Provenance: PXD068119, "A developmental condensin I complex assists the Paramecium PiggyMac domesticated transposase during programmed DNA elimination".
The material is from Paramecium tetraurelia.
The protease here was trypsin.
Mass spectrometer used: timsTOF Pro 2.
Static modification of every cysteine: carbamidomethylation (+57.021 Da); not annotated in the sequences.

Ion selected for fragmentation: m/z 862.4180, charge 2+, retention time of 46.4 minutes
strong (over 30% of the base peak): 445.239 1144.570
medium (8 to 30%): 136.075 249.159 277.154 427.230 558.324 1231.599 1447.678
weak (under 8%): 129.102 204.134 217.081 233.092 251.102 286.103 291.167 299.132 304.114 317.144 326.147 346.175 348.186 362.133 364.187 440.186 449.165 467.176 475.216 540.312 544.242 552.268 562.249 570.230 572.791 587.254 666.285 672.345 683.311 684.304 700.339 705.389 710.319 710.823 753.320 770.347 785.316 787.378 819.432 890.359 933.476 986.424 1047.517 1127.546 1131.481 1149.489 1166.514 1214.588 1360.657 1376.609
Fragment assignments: 445.239 -> y5; 1144.570 -> y11; 249.159 -> a2; 1231.599 -> y12; 136.075 -> Y immonium; 1447.678 -> y14; 558.324 -> y6; 277.154 -> b2; 427.230 -> y5-18; 700.339 -> int PNNNFL; 304.114 -> int SES; 933.476 -> y9; 204.134 -> y2; 1127.546 -> y11-17; 348.186 -> y4; 587.254 -> int PNNNF; 291.167 -> y3; 364.187 -> b3; 819.432 -> y8; 572.791 -> y11(2+); 1047.517 -> y10; 705.389 -> y7; 217.081 -> int SE; 346.175 -> b3-18; 286.103 -> int SES-18; 251.102 -> int YS; 299.132 -> int SPN; 467.176 -> int YSES; 440.186 -> int PNNN; 1360.657 -> y13; 1166.514 -> b10; 1149.489 -> b10-17; 475.216 -> b4-18; 1214.588 -> y12-17; 129.102 -> y1-18; 233.092 -> int YS-18; 326.147 -> int PNN; 562.249 -> b5-18; 540.312 -> y6-18
Top candidate: IYSESPNNNFLPGSGK
Confidence: 99%
Formula: C76H114N20O26
Calculated monoisotopic mass: 1722.8213 Da
Precursor error: +0.1 ppm
Cleavages seen: 13 of 15
Order not fixed by the main ion series: I1-Y2, G15-K16